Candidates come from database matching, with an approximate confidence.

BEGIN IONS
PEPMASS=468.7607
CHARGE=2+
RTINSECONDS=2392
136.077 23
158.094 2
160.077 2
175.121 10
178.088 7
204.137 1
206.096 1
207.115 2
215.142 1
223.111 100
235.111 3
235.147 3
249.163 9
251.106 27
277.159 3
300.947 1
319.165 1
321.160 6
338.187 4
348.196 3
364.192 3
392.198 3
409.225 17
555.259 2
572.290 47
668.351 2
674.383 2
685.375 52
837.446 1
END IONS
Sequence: VYEIIDGK (90%)
Mods: none; Elemental formula: C43H69N9O14; Calculated monoisotopic mass: 935.4964 Da; Bond coverage: 4 of 7; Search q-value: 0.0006; Order taken from the database: E3-I5, G7-K8
Fragment annotation: [(204.137, "y2"), (319.165, "y3"), (674.383, "y6"), (837.446, "y7"), (235.147, "a2"), (364.192, "a3"), (136.077, "imm. Y")]

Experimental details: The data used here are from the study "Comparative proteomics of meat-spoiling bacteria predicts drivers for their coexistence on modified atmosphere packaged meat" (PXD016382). The protein sample was treated with trypsin for digestion. The peptide ions were fragmented by HCD; the mass spectrometer was Q Exactive HF-X.